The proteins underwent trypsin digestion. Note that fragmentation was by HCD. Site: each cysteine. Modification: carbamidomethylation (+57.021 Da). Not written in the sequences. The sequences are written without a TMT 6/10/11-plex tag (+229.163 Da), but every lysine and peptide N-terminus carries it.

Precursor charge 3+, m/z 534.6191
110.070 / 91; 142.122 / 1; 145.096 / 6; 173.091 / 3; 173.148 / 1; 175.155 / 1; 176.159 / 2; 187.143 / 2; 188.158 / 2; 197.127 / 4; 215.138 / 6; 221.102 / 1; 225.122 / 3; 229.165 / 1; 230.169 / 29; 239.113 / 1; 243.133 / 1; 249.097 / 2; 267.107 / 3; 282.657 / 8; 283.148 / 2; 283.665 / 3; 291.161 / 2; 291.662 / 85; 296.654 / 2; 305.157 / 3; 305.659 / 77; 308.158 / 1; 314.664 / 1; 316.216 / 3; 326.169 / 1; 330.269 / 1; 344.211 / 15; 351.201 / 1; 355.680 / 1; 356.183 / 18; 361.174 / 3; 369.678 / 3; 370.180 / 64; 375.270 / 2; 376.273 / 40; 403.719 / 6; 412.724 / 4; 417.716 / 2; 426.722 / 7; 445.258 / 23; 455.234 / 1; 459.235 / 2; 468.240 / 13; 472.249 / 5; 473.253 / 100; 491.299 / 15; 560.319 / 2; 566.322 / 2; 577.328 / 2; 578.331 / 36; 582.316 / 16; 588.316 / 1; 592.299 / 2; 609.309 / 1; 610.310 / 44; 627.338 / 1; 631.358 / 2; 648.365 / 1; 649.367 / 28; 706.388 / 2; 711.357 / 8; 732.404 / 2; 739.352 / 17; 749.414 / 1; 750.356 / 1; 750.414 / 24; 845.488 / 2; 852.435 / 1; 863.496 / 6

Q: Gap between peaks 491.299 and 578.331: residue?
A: For a gap of 87.032, the match is serine (S), with residue mass 87.032.

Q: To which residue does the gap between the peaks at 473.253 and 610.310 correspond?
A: Observed difference: 137.057. Matching residue: histidine (H). Residue mass: 137.059.

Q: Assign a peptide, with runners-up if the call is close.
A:
* NEHELTASDK (confidence 0.99)

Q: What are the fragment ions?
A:
imm H 110.070
TA-CO internal 145.096
TA internal 173.091
LT-CO internal 187.143
LT-H2O internal 197.127
LT internal 215.138
EL-H2O internal 225.122
tag ion 230.169
EH-CO internal 239.113
EL internal 243.133
EH-H2O internal 249.097
EH internal 267.107
b3-H2O(2+) 296.654
b3(2+) 305.659
a1 316.216
b1 344.211
b4-H2O(2+) 361.174
b4(2+) 370.180
y1 376.273
b5-H2O(2+) 417.716
b5(2+) 426.722
a2 445.258
b6-H2O(2+) 468.240
b2 473.253
y2 491.299
y3-H2O 560.319
y3 578.331
a3 582.316
b3-H2O 592.299
b3 610.310
y4-H2O 631.358
y4 649.367
a4 711.357
y5-H2O 732.404
b4 739.352
y5 750.414
y6-H2O 845.488
b5 852.435
y6 863.496